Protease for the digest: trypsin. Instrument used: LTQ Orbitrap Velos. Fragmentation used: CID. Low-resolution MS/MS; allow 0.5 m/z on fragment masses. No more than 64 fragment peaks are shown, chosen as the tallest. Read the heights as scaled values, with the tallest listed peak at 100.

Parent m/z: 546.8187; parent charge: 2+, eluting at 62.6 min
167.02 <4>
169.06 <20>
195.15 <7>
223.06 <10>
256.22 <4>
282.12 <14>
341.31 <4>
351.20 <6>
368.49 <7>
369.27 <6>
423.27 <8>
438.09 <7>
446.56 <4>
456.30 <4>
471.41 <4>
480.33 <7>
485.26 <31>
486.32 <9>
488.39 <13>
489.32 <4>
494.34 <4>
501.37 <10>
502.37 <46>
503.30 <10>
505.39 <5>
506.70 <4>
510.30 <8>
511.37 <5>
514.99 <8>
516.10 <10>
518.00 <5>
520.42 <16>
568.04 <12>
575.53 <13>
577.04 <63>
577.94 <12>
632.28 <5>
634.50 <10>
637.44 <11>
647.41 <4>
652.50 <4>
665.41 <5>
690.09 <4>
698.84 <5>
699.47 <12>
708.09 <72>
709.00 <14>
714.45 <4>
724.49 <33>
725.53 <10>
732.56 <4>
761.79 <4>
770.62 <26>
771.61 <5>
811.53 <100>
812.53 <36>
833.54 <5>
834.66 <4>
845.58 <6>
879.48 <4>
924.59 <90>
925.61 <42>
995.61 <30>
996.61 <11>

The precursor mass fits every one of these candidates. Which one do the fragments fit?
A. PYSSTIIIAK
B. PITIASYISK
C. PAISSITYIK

C; PAISSITYIK. Counting the matched b and y ions gives 1 for A, 2 for B and 11 for C.

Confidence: very high, 99%
Fragment matches:
ion	m/z
b2	169.06
b3	282.12
a4	341.31
b4-18	351.20
b4	369.27
y3	423.27
b5	456.30
y5	637.44
b7-18	652.50
y6	724.49
y6+i	725.53
y7	811.53
y7+i	812.53
b8	833.54
y8	924.59
y8+i	925.61
y9	995.61
y9+i	996.61